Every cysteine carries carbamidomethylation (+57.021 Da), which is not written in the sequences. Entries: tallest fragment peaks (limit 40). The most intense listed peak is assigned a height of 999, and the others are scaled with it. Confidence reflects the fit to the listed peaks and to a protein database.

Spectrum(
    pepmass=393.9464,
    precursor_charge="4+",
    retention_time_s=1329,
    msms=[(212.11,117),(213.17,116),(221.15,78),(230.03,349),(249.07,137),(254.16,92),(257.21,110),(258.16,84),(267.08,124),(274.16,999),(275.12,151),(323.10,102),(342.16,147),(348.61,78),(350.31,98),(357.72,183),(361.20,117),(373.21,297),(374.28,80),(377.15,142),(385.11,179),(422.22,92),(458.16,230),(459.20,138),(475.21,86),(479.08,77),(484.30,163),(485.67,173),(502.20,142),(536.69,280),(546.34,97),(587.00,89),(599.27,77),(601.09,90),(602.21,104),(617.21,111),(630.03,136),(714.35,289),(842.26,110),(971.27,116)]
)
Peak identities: y2 at 274.16 | y3 at 373.21 | y4 at 502.20 | y5 at 617.21 | y6 at 714.35 | y6^2 at 357.72 | b2 at 230.03 | b3 at 377.15 | b8^2 at 479.08 | b9^2 at 536.69 | y6-H2O^2 at 348.61 | y9-H2O^2 at 546.34 | b2-H2O at 212.11 | y3 iso1 at 374.28
Assignment: TKFSEEHPDEVVR
Confidence: very high
Next best: -
Mods: none | Molecular formula: C68H105N19O24 | Precursor mass error: -0.9 ppm | Share of listed intensity explained: 51% | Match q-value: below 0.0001 | Protein's organism: Bacillus subtilis | Order not fixed by the main ion series: T1-K2, S4-H7, V12-R13

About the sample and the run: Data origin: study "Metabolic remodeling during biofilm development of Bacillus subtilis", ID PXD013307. Biological source: Bacillus subtilis subsp. subtilis NCIB 3610 = ATCC 6051 = DSM 10. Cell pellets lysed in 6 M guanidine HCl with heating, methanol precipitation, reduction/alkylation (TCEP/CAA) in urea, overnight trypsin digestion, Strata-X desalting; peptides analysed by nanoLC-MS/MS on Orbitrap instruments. Sample details: strain: NCIB 3610; material: pellicle biofilm cells; time: 28 h. Proteins were cut into peptides with trypsin. The method of fragmentation was HCD. Low-resolution MS/MS; allow 0.5 m/z on fragment masses.